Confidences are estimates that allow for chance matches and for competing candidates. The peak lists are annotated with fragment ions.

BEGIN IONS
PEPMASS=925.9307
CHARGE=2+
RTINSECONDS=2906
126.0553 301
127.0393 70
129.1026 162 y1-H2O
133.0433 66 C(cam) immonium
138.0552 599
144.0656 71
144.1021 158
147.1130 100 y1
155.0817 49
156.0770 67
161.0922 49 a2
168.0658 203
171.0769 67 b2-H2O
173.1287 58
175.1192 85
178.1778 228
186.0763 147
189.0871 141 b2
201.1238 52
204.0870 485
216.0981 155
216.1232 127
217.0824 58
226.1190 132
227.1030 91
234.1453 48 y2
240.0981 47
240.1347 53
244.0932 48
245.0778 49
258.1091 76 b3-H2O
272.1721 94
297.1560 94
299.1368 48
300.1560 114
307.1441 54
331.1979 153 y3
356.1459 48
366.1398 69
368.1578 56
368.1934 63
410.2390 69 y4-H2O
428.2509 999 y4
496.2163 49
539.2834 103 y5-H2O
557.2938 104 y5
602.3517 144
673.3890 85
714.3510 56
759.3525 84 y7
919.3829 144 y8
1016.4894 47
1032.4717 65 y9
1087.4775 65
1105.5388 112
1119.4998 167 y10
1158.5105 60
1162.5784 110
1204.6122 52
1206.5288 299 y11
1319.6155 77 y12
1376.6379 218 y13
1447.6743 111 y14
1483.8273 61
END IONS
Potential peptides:
  STSQAGLSSLC(+57.02)SDEPPSK (0.99)
Mods: carbamidomethylation on C11; Chemical formula: C74H123N21O32S; Share of listed intensity explained: 41%; Bond coverage: 14 of 17; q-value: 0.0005; From protein: Reticulon-3 (Rtn3, Q9ES97); Protein positions: 64-81; Species: Mus musculus; Precursor neutral mass: 1849.847 Da; Order not shown by the fragments: S1-T2, S3-Q4, S12-D13

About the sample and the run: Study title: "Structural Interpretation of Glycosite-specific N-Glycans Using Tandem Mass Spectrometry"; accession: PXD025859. Recorded for this sample: organism: Mus musculus; material: brain; treatment: hexosaminidase. Digestion was done with trypsin. Which instrument and fragmentation? Orbitrap Fusion Lumos and HCD.